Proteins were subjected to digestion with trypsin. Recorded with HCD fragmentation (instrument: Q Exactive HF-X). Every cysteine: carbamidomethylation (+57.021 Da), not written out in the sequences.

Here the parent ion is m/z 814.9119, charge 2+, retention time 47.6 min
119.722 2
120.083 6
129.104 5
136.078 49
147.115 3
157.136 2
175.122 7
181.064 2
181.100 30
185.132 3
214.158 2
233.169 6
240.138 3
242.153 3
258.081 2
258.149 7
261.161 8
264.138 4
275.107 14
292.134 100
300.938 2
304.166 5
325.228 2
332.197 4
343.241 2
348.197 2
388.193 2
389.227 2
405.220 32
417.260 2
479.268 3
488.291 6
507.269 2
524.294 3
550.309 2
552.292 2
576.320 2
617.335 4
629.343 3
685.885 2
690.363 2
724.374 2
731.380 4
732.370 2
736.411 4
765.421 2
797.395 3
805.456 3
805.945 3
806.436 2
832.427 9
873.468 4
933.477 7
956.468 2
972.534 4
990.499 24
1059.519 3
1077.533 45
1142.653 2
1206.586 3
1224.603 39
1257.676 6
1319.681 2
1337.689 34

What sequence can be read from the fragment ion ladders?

For precursor m/z 814.9119 and charge 2+: neutral mass 1627.809 Da.

The y-ion series, read from the C-terminus, with a start of 19.018 (water plus a proton):
y1 175.122: +156.104 = R
y2 304.166: +129.044 = E
y4 488.291: +184.125 = a mass that would fit A + L/I
y5 617.335: +129.044 = E
y6 731.380: +114.045 = N
y7 832.427: +101.047 = T
y8 933.477: +101.050 = T
y9 990.499: +57.022 = G
y10 1077.533: +87.034 = S
y11 1224.603: +147.070 = F
y12 1337.689: +113.086 = L/I
Mass difference, last y ion to MH+: 291.13 = a mass that would fit Q + Y

In the b series, reading runs from the N-terminus and begins at a proton (1.007):
b2 292.134: +291.127 = a mass that would fit Q + Y
b3 405.220: +113.086 = L/I
b4 552.292: +147.072 = F
b ion 797.395: +245.103 = a mass that would fit M + N

Together the steps give (291.127 Da)LFSGTTNE(184.125 Da)ER, with each open stretch written as its mass. L = Leu or Ile.

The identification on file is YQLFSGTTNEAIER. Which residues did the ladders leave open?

The gap of 291.127 is YQ, calculated 291.122.
The gap of 184.125 is AI, calculated 184.121.
The peptide's calculated mass is 1627.784 Da.

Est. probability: 99%
Assignments:
m/z 120.08: Imm-F
m/z 136.08: Imm-Y
m/z 157.14: AI-CO internal
m/z 175.12: y1
m/z 185.13: AI internal
m/z 214.16: QL-CO internal
m/z 233.17: LF-CO internal
m/z 242.15: QL internal
m/z 261.16: LF internal
m/z 264.14: a2
m/z 275.11: b2-NH3
m/z 292.13: b2
m/z 304.17: y2
m/z 348.20: LFS internal
m/z 388.19: b3-NH3
m/z 389.23: QLF internal
m/z 405.22: b3
m/z 488.29: y4
m/z 524.29: a4
m/z 552.29: b4
m/z 617.34: y5
m/z 724.37: y13-H2O²⁺
m/z 731.38: y6
m/z 797.40: b7
m/z 832.43: y7
m/z 933.48: y8
m/z 990.50: y9
m/z 1059.52: y10-H2O
m/z 1077.53: y10
m/z 1206.59: y11-H2O
m/z 1224.60: y11
m/z 1319.68: y12-H2O
m/z 1337.69: y12